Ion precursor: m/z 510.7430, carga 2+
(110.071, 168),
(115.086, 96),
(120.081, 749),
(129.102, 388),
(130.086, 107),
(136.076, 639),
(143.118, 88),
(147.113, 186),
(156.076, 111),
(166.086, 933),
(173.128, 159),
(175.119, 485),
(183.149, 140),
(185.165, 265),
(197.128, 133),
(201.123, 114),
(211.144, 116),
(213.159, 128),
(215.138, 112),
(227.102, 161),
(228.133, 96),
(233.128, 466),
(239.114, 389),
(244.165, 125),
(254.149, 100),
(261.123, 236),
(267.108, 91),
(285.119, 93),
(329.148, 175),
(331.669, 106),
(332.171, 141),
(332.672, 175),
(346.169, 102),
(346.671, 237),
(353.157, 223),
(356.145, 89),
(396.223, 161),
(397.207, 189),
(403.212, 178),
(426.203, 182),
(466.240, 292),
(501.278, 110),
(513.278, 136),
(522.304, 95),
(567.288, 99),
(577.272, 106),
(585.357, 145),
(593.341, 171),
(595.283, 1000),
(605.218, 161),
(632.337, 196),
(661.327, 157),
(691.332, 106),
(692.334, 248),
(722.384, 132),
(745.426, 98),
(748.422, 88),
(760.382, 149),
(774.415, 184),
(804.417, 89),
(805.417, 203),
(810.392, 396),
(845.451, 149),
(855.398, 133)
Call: THNLEPYF
Match confidence: 99%
Chemical formula: C48H65N11O14 | Calculated monoisotopic mass: 1019.4712 Da | Precursor error: +0.2 ppm | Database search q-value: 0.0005 | Source protein: Keratin, type II cytoskeletal 1 (KRT1, P04264) | Position in protein: 224-231 | Residues whose order the peaks leave open: T1-H2
Assigned peaks: 110.07 Imm-H, 120.08 Imm-F, 136.08 Imm-Y, 166.09 y1, 227.10 int EP, 228.13 int NL, 233.13 int PY-CO, 239.11 b2, 261.12 int PY, 329.15 y2, 346.67 b6^2, 353.16 b3, 426.20 y3, 466.24 b4, 567.29 a5, 577.27 b5-H2O, 595.28 b5, 692.33 b6, 855.40 b7

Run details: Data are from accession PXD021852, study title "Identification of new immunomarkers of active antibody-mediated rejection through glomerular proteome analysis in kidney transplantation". Sample source (organism): Homo sapiens. Sample details: material: laser-microdissected glomeruli from FFPE kidney allograft biopsy. The sample was digested using trypsin. Measurements were performed with Orbitrap Fusion Lumos as the instrument.